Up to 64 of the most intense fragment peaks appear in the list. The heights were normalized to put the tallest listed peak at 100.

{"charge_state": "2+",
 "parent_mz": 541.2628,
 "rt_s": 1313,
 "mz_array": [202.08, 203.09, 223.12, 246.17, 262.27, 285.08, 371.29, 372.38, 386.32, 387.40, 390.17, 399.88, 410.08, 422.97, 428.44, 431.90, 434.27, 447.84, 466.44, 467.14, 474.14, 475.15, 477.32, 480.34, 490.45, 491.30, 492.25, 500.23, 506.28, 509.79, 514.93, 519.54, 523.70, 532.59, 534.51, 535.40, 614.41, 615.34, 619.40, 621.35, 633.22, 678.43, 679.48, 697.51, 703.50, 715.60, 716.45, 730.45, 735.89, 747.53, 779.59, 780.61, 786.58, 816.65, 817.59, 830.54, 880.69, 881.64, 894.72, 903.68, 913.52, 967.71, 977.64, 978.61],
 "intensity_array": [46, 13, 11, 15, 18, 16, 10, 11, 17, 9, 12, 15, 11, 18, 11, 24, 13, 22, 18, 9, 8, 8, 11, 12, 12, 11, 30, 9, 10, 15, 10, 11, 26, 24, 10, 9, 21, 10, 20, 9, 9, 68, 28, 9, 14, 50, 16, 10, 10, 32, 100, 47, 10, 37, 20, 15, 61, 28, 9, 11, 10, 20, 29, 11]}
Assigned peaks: y2 +VK = 246.17, y4 +M(ox)V = 492.25, y5 +E = 621.35, y6 +G = 678.43, y7 +T = 779.59, y8 +T = 880.69, y9 +S = 967.71, b2 +NS = 202.08, b4-H2O = 386.32, precursor-H2O++ = 532.59, y6 iso1 = 679.48, y7 iso1 = 780.61, y8 iso1 = 881.64
Likeliest peptide: NSTTGEM(ox)VVK [0.99]
Mods: oxidation on M7 | Elemental formula: C43H76N12O18S | Error: -1.0 ppm | Explained intensity: 39% | Bond coverage: 7 of 9 | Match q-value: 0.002 | Protein: Eukaryotic peptide chain release factor subunit 1-2 (ERF1-2, Q9LPV8) | Neutral mass: 1080.511 Da | Order not fixed by the main ion series: M7-V8, V9-K10

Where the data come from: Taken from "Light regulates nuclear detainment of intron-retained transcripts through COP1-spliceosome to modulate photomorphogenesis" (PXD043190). organism=Arabidopsis thaliana. Conditions of this sample: genotype: DCS4 overexpression (Flag tag); treatment: immunoprecipitation bait DCS4 (Flag tag). Protease: trypsin. Fragmentation: HCD; instrument: Orbitrap Fusion. MS2 resolution: low (0.5 m/z tolerance).